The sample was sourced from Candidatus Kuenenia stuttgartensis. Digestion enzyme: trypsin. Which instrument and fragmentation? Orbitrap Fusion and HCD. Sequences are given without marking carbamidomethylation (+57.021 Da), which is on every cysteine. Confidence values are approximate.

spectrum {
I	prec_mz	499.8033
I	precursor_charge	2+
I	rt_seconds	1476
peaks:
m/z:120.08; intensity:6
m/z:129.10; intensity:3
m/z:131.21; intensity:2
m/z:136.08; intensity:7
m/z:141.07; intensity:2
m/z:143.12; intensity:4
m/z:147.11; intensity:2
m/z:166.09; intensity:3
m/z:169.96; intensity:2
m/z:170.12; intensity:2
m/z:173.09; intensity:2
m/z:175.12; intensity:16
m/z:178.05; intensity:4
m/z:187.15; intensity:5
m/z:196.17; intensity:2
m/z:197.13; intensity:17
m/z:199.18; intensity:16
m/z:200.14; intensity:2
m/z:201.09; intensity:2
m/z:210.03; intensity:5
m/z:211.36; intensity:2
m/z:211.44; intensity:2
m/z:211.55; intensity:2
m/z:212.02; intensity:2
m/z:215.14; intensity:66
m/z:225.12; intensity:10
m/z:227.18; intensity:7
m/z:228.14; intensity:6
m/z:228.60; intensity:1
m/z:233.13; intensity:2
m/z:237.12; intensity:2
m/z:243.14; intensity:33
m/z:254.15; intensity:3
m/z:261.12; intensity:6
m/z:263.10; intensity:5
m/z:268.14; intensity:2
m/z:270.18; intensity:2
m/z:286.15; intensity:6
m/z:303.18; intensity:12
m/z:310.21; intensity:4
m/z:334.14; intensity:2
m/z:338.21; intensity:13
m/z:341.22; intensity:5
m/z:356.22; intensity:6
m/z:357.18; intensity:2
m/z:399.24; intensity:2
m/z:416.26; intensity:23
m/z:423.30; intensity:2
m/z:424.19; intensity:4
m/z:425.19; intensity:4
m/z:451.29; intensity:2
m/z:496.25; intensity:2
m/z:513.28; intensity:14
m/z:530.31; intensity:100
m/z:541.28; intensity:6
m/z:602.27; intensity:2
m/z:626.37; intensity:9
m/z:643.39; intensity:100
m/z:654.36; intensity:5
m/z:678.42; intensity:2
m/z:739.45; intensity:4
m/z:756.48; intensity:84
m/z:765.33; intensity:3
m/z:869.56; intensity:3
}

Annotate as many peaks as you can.
175.12,y1
303.18,y2
416.26,y3
530.31,y4
643.39,y5
756.48,y6
869.56,y7
243.14,b2
356.22,b3
286.15,y2-NH3
399.24,y3-NH3
513.28,y4-NH3
626.37,y5-NH3
739.45,y6-NH3
225.12,b2-H2O
338.21,b3-H2O
451.29,b4-H2O
678.42,b6-H2O
215.14,a2
199.18,internal LL-CO
200.14,internal LN-CO
227.18,internal LL
228.14,internal LN
341.22,internal LLN

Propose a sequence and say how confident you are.
* ELLLNLQR (0.99)

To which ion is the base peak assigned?
The signal at m/z 530.31 is annotated y4: the last 4 residues (NLQR), charge 1+.

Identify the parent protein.
Anhydro-N-acetylmuramic acid kinase (anmK, Q1PWE6, Kuenenia stuttgartiensis), residues 256 to 263.

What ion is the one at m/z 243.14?
The annotation at m/z 243.14 is b2, which stands for the first 2 residues (EL), charge 1+.

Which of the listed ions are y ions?
y1, y2, y3, y4, y5, y6 and y7.